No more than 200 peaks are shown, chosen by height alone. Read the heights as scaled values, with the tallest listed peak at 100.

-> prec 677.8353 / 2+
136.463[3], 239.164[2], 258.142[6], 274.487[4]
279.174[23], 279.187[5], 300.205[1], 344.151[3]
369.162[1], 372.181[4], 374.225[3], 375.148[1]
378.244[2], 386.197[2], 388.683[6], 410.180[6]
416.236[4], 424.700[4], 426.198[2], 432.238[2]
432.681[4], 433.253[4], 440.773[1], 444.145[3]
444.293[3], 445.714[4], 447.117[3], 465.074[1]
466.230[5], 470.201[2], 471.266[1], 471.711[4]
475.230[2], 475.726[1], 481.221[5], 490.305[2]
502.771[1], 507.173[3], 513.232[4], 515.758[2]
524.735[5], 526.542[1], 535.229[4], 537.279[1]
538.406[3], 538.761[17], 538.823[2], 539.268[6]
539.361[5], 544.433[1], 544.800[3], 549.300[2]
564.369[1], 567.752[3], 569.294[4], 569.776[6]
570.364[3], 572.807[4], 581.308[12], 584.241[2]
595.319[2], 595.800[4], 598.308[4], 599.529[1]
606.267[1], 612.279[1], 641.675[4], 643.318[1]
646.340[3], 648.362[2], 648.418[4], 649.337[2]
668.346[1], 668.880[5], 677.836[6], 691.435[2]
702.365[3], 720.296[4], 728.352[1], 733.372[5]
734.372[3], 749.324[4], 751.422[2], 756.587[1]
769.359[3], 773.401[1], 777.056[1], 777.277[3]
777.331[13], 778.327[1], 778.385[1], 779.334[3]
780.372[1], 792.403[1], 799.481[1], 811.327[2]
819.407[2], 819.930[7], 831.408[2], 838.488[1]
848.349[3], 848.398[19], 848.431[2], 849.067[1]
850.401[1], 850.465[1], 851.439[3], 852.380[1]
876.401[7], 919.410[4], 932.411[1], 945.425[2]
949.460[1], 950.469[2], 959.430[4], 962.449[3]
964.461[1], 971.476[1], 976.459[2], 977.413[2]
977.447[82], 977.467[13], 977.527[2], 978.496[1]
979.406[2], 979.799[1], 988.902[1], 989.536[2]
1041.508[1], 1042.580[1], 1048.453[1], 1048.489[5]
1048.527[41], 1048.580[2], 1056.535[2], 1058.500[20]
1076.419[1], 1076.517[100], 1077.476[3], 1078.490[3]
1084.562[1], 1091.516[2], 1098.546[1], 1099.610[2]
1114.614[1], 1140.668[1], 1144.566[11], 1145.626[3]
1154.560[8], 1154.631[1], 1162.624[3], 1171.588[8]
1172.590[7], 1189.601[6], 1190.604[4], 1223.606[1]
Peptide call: SLGGRDFDEVLF (0.99)
Mods: none | Molecular formula: C61H91N15O20 | Explained intensity: 43% | Backbone bonds with an ion: 6 of 11 | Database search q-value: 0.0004 | Observed mass: 1353.656 Da
Fragment matches: 279.17 [y2+] | 378.24 [y3+] | 1154.56 [y10+] | 733.37 [b7+] | 848.40 [b8+] | 424.70 [b8++] | 977.45 [b9+] | 1076.52 [b10+] | 538.76 [b10++] | 1189.60 [b11+] | 959.43 [b9-H2O+] | 1058.50 [b10-H2O+] | 1171.59 [b11-H2O+] | 344.15 [internal DEV] | 734.37 [b7+ iso1] | 1172.59 [b11-H2O+ iso1] | 1190.60 [b11+ iso1]

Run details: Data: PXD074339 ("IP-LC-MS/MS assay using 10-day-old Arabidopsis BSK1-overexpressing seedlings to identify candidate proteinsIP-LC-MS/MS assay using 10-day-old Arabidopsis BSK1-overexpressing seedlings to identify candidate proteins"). Sample source (organism): Arabidopsis thaliana. Conditions of this sample: material: seedlings; time: 10 days; extract: anti-GFP immunoprecipitation. The protein sample was treated with trypsin for digestion. MS instrument: timsTOF Pro | fragmentation: CID.